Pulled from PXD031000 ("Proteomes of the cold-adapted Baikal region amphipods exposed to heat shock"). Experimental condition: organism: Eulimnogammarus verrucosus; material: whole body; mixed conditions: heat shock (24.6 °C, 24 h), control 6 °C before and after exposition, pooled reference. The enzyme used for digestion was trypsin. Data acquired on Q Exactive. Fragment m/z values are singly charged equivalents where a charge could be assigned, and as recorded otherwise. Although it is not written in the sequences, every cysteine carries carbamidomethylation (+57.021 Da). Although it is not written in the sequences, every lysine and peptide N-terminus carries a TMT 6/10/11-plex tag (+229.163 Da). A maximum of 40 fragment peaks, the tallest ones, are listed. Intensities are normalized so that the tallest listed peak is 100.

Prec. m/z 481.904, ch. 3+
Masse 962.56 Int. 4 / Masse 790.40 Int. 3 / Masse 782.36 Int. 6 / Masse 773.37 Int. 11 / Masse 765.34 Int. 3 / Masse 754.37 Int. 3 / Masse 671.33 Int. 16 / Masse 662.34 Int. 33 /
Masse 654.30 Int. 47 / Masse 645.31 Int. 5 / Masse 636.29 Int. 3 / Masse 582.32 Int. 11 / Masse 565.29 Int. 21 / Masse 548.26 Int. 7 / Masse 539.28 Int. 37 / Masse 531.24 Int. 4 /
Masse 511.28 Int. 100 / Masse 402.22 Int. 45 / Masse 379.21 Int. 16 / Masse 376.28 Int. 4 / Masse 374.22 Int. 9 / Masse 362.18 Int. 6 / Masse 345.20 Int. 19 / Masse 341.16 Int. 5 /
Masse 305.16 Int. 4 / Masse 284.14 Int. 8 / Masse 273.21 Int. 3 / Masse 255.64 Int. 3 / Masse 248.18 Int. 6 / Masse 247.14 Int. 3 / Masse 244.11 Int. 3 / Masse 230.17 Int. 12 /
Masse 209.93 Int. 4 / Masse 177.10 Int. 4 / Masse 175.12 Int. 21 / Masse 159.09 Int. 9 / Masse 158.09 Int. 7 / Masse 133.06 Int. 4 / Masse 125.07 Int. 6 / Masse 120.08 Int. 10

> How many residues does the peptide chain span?
It contains 10 residues.

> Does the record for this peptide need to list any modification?
The answer is no.

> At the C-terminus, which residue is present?
R, that is, arginine.

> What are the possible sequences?
DGHDQPWGFR (99%)

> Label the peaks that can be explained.
511.28 → a3
654.30 → b4
402.22 → b2
539.28 → b3
662.34 → y5
565.29 → y4
175.12 → y1
345.20 → b1
379.21 → y3
230.17 → intact tag
773.37 → y6-NH3
120.08 → Imm-F
374.22 → a2
159.09 → Imm-W
284.14 → internal-PW
158.09 → y1-NH3
548.26 → y4-NH3
782.36 → b5
362.18 → y3-NH3
341.16 → internal-PWG
645.31 → y5-NH3
305.16 → y2-NH3
790.40 → y6
754.37 → a5
636.29 → b4-H2O
244.11 → internal-WG
765.34 → b5-NH3

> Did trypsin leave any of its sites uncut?
No site was missed.

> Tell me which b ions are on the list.
b1, b2, b3, b4 and b5.

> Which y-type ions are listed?
y1, y3, y4, y5 and y6.

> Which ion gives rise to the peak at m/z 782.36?
m/z 782.36 is due to b5, that is, the first 5 residues (DGHDQ), charge 1+.